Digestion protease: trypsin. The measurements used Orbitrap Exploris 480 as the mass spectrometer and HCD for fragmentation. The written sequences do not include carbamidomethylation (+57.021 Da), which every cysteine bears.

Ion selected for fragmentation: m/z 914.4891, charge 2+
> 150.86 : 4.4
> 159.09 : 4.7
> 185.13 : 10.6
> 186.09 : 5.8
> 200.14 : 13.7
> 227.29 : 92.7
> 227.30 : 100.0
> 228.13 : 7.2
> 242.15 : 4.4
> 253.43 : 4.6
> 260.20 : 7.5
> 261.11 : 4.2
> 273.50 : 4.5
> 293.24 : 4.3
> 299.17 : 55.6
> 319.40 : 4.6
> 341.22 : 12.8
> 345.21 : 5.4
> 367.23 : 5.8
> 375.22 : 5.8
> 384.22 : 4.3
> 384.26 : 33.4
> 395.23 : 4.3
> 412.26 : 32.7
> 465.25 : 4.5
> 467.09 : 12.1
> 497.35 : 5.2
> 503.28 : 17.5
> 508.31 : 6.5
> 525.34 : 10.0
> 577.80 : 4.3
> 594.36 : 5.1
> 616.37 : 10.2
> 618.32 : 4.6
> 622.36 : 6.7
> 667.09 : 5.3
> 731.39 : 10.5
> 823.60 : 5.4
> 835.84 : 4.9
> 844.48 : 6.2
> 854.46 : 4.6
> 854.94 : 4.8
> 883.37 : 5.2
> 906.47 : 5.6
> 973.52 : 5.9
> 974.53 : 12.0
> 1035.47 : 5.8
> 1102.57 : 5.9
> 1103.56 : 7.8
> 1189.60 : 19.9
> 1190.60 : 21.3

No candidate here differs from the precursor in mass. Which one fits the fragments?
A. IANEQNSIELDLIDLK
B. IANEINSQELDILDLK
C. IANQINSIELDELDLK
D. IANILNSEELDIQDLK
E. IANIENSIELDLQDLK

IANILNSEELDIQDLK, choice D.

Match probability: 0.99
Peak identities: 260.20 y2 | 375.22 y3 | 503.28 y4 | 616.37 y5 | 731.39 y6 | 844.48 y7 | 973.52 y8 | 1102.57 y9 | 1189.60 y10 | 185.13 b2 | 299.17 b3 | 412.26 b4 | 525.34 b5 | 395.23 b4-NH3 | 508.31 b5-NH3 | 622.36 b6-NH3 | 384.26 a4 | 497.35 a5 | 341.22 int NIL | 1103.56 y9 13C | 1190.60 y10 13C